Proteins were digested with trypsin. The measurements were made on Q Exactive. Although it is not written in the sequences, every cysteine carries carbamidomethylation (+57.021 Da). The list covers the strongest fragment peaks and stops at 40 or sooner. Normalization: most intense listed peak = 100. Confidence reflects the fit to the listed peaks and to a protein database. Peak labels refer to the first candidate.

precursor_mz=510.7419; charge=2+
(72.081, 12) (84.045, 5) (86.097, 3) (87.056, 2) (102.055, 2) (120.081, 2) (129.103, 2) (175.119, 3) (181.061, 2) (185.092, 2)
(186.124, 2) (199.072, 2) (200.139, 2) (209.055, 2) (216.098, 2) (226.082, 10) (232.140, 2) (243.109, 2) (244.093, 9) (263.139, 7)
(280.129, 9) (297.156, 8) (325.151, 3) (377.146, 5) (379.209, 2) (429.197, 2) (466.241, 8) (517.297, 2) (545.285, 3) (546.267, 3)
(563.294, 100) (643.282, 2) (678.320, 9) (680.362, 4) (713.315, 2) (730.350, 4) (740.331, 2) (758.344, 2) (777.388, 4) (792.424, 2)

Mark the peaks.
72.081 immonium V, 84.045 immonium E-H2O, 87.056 immonium N, 102.055 a1, 120.081 immonium F, 175.119 y1, 185.092 int(PS), 216.098 a2, 226.082 b2-H2O, 232.140 y2, 244.093 b2, 325.151 b3-H2O, 379.209 y3, 466.241 y4, 545.285 y5-H2O, 546.267 y5-NH3, 563.294 y5, 678.320 y6, 777.388 y7

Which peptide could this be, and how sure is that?
ENVDPSFGR
Reliability: 0.99

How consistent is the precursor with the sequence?
The computed m/z is 510.7409; the error is therefore +2.0 ppm.

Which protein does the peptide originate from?
RNA-binding protein (FUT82_05415, A0A0B7GU21, Treponema phagedenis), residues 59 to 67.

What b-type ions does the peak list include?
b2.